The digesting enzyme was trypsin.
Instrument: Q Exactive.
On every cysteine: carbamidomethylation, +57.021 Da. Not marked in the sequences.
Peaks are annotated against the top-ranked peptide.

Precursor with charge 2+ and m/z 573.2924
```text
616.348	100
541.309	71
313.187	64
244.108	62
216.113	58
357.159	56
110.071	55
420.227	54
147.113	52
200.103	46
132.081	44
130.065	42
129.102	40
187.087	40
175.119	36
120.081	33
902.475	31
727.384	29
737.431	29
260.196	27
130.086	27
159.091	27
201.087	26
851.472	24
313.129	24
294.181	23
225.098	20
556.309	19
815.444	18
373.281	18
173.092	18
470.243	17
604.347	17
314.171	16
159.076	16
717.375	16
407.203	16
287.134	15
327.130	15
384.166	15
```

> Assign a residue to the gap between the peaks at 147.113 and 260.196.
The distance between the peaks is 113.083, which fits the residue mass of leucine or isoleucine (L/I), 113.084.

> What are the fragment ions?
147.113: y1 +K, 260.196: y2 +I, 420.227: y3 +C, 616.348: y5 +PV, 815.444: y7 +AQ, 902.475: y8 +S, 244.108: b2 +GW, 129.102: y1-H2O, 130.086: y1-NH3, 727.384: y6-NH3, 313.129: b3-H2O, 384.166: b4-H2O, 216.113: a2, 287.134: internal SAQ, 357.159: internal PVC, 470.243: internal PVCI, 159.091: immonium W

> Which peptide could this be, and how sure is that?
{"GWSAQPVCIK": "99%"}

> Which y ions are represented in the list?
y1, y2, y3, y5, y7 and y8.

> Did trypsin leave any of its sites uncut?
Missed cleavages: none.